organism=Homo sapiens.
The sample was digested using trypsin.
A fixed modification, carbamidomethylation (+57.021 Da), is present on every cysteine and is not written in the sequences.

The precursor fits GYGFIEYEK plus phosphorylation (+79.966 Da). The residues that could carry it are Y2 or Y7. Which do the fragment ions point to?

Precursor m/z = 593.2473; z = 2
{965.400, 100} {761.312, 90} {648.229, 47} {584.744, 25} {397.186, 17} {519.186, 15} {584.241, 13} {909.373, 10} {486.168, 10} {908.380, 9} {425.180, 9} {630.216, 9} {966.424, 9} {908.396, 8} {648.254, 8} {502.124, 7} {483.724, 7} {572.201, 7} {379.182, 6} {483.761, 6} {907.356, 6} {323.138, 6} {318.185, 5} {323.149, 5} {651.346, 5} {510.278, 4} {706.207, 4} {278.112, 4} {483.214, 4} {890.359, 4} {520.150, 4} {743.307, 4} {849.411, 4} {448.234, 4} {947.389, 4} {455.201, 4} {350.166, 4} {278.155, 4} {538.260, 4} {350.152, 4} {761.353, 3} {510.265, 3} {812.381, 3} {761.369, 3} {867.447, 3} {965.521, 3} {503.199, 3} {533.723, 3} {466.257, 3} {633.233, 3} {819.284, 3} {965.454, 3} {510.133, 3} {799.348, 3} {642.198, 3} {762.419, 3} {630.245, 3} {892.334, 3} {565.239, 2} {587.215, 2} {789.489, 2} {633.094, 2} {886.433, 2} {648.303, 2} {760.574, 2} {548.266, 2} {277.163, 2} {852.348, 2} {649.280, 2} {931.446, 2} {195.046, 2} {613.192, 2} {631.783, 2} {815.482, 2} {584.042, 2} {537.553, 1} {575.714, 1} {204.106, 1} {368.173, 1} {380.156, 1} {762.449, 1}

GYGFIEY[+79.9663]EK, with Y7 as the site. There is a fit between y4 at 648.229, y5 at 761.312 and y7 at 965.400 and Y7, and none between y4 at 648.229, y5 at 761.312 and y7 at 965.400 and Y2.

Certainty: almost certain
Identified fragments: 965.400 [y7], 761.312 [y5], 648.229 [y4], 584.744 [p-NH3 2+], 397.186 [a4], 519.186 [y3], 584.241 [p-H2O 2+], 908.380 [y6], 425.180 [b4], 630.216 [y4-H2O], 502.124 [EY[+79.9663]E internal], 278.112 [b3], 890.359 [y6-H2O], 743.307 [y5-H2O], 947.389 [y7-H2O], 538.260 [b5], 633.233 [FIEY[+79.9663] internal], 892.334 [b7-H2O]